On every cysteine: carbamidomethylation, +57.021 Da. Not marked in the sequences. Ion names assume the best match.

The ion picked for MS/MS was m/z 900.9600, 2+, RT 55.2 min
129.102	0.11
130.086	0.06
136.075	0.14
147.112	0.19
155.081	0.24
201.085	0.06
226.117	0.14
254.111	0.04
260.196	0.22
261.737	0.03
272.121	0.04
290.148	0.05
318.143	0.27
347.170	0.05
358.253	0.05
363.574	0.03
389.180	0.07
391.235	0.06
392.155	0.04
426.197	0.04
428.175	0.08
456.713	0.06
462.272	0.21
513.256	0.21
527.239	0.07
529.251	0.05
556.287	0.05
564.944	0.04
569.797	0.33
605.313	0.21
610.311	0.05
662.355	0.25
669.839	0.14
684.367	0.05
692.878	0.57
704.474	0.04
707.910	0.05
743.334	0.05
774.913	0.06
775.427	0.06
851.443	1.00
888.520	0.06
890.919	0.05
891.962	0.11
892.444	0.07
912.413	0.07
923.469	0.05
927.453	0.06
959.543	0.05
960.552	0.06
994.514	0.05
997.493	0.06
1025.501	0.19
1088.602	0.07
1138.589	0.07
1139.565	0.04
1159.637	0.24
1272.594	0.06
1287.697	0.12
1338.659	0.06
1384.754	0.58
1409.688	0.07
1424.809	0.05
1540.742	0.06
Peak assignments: {"y1 +K": 147.112, "y2 +L": 260.196, "y3 +M": 391.235, "y4 +A": 462.272, "y6 +AE": 662.355, "y7 +L": 775.427, "y8 +L": 888.520, "y9 +A": 959.543, "y10 +E": 1088.602, "y11 +A": 1159.637, "y12 +Q": 1287.697, "y13 +P": 1384.754, "y13^2+": 692.878, "y16^2+ +PGY": 851.443, "b3 +(ac)-GPG": 254.111, "b11": 1139.565, "y1-H2O": 129.102, "y1-NH3": 130.086, "y13-NH3^2+": 684.367, "a3": 226.117, "precursor-H2O^2+": 891.962, "precursor-NH3^2+": 892.444, "int(PG)": 155.081, "int(AE)": 201.085, "int(AEA)": 272.121, "int(PGY)": 318.143, "int(YPQ)": 389.180, "int(PQAE)": 426.197, "immonium Y": 136.075, "y9 13C": 960.552}
Leading candidate: (ac)-GPGYPQAEALLAEAMLK
Conf.: firm
Also possible: nothing close
Modified residues: acetylation on the N-terminus
Precursor mass error: -4.1 ppm
Backbone bonds with an ion: 14 of 16
Neutral mass: 1799.905 Da

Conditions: Organism of origin: Homo sapiens. Protease: trypsin. Fragmentation mode: HCD.